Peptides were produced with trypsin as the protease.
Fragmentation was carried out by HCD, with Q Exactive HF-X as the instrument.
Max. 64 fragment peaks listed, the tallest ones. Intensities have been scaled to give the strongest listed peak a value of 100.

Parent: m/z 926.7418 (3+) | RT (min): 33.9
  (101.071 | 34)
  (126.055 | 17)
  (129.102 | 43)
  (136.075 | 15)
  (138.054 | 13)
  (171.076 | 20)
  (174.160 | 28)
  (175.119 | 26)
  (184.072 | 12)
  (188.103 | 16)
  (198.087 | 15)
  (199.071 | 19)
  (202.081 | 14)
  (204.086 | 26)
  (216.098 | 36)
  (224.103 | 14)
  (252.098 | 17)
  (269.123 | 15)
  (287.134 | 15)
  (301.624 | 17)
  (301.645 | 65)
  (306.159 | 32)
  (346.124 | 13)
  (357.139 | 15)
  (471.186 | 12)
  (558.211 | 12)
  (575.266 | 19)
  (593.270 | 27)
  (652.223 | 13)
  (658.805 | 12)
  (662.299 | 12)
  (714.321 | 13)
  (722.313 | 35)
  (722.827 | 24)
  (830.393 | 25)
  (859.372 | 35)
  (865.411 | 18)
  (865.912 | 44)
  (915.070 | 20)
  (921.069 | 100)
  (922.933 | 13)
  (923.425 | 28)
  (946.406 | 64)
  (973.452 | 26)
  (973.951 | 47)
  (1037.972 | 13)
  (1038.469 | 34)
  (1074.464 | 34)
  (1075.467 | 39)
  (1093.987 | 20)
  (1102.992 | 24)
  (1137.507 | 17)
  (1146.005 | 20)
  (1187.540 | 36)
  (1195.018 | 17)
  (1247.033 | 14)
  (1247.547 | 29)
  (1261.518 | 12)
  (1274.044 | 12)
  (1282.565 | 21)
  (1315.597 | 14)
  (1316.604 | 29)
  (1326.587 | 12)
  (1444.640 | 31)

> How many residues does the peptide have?
Length: 25 residues.

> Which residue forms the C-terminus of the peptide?
Arginine (R).

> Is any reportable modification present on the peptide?
No modification to report.

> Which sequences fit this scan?
QSASNSEETDATLEQLQSHESAEMR (very strong)

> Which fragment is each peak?
175.119: y1 | 306.159: y2 | 593.270: y5 | 722.313: y6 | 859.372: y7 | 946.406: y8 | 1074.464: y9 | 1187.540: y10 | 1315.597: y11 | 1444.640: y12 | 722.827: y12²⁺ | 865.411: y15²⁺ | 922.933: y16²⁺ | 973.452: y17²⁺ | 1037.972: y18²⁺ | 1146.005: y20²⁺ | 216.098: b2 | 287.134: b3 | 575.266: y5-H2O | 714.321: y12-NH3²⁺ | 1093.987: y19-NH3²⁺ | 198.087: b2-H2O | 199.071: b2-NH3 | 269.123: b3-H2O | 357.139: b4-NH3 | 471.186: b5-NH3 | 558.211: b6-NH3 | 101.071: a1 | 188.103: a2 | 921.069: prec-NH3³⁺ | 184.072: SN-H2O internal | 202.081: SN internal | 346.124: SEE internal | 973.951: y17²⁺ M+1 | 1075.467: y9 M+1